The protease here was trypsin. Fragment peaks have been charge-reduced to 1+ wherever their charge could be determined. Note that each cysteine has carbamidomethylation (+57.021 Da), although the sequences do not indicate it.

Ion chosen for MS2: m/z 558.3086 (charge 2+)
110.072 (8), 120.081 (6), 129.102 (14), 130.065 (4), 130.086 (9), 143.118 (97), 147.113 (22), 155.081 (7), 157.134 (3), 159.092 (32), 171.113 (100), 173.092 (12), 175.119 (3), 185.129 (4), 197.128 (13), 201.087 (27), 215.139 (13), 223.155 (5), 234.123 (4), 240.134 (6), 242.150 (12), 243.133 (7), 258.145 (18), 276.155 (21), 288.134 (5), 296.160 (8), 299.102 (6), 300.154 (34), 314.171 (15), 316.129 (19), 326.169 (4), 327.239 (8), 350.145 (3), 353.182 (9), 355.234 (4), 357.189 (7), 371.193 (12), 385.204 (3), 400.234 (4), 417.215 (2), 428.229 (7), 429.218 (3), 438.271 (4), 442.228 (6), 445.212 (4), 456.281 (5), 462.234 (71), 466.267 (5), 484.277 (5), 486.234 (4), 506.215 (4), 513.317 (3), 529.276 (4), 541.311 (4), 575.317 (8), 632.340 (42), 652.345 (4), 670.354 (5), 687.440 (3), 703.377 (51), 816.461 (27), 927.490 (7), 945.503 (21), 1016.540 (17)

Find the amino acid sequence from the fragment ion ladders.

The precursor at m/z 558.3086, charge 2+, has a neutral mass of 1114.603 Da.

y ladder (C-terminus first), start = water + proton (19.018):
y1 147.113: +128.095 = K
y2 276.155: +129.042 = E
y3 462.234: +186.079 = W
y4 575.317: +113.083 = L/I
y5 632.340: +57.023 = G
y6 703.377: +71.037 = A
y7 816.461: +113.084 = L/I
y8 945.503: +129.042 = E
y9 1016.540: +71.037 = A
Subtract the last y ion from the whole peptide (MH+): 99.07 = V

b series, read from the N-terminus, starting from a proton (1.007):
b2 171.113: +170.106 = tentatively A + V, or G + L/I, order unknown
b3 300.154: +129.041 = E
b5 484.277: +184.123 = tentatively A + L/I, order unknown

Match = VAELAGIWEK, mass (calc.) = 1114.602 Da. Note that the steps do not separate L from I.

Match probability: 99%
Interpreted peaks: 171.11 b2, 143.12 a2, 462.23 y3, 703.38 y6, 632.34 y5, 300.15 b3, 159.09 immonium W, 201.09 internal-AE, 816.46 y7, 147.11 y1, 276.16 y2, 945.50 y8, 316.13 internal-WE, 258.15 y2-H2O, 1016.54 y9, 314.17 internal-AEL, 129.10 y1-H2O, 215.14 internal-EL-CO, 371.19 internal-ELAG, 242.15 internal-LAG, 173.09 internal-AE-CO, 130.09 y1-NH3, 575.32 y4, 296.16 internal-AEL-H2O, 357.19 internal-GIW, 428.23 internal-AGIW, 927.49 y8-H2O, 243.13 internal-EL, 456.28 a5, 288.13 internal-WE-CO, 466.27 b5-H2O, 484.28 b5, 185.13 internal-LA, 355.23 internal-LAGI, 486.23 internal-GIWE, 445.21 y3-NH3, 157.13 internal-LA-CO